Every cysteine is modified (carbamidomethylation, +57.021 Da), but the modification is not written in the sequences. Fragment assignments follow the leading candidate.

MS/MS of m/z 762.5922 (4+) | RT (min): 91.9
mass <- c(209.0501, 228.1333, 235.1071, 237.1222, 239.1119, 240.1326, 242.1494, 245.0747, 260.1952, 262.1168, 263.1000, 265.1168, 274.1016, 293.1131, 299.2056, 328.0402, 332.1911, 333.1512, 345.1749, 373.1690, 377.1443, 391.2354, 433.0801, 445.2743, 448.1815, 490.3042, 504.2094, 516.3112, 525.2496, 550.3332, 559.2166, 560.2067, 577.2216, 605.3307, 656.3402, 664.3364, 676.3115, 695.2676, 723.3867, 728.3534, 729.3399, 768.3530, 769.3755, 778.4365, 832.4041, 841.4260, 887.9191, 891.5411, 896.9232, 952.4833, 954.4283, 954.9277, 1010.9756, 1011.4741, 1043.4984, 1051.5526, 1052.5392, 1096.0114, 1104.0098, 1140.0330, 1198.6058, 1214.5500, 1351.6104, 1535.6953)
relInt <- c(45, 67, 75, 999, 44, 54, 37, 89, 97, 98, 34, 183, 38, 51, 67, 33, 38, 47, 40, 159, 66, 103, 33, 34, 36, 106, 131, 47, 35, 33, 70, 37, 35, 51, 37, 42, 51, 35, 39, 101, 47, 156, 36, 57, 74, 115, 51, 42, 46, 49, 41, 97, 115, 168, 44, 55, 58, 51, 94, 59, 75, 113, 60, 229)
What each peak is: 728.3534 y5, 841.4260 y6 +L, 1043.4984 y8 +SD, 1214.5500 y10 +GN, 1351.6104 y11 +H, 676.3115 y11^2+, 1535.6953 y13 +PS, 768.3530 y13^2+, 832.4041 y14^2+ +K, 896.9232 y15^2+ +E, 954.4283 y16^2+ +D, 1010.9756 y17^2+ +L, 1104.0098 y18^2+ +W, 265.1168 b2 +TY, 887.9191 y15-H2O^2+, 237.1222 a2, 235.1071 int. DF-CO, 245.0747 int. ED, 262.1168 int. FN, 263.1000 int. DF, 293.1131 int. YE, 373.1690 int. DEK, 377.1443 int. DFN, 448.1815 int. DFNA, 1011.4741 y17^2+ isotope
Best match: TYEDFNAWLDEKPSHGNSDLGFYWR - 99%
Mods: none; Formula: C140H187N35O43; Mass error: -4.1 ppm; Explained intensity: 61%; Cleavages seen: 12 of 24; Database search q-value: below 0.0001; Neutral mass: 3046.340 Da; Stretches of unproven order: T1-Y2, E3-A7, P13-S14, G16-N17, S18-D19, G21-R25

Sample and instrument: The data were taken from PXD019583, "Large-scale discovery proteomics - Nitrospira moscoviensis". Sample: Nitrospira moscoviensis. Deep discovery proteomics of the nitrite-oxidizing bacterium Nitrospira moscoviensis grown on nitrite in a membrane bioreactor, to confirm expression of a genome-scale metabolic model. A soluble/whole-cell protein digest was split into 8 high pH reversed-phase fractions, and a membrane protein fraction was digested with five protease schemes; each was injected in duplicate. Sample conditions: run type: fraction series; strain: M-1; genome: NZ_CP011801.1; material: cells; medium: NOB mineral salts medium with nitrite; setting: membrane bioreactor, steady state; extract: soluble protein fraction, high pH reversed-phase fractionated; fraction: high pH fraction 8. Proteins were proteolysed with trypsin. The instrument in this experiment was Q Exactive.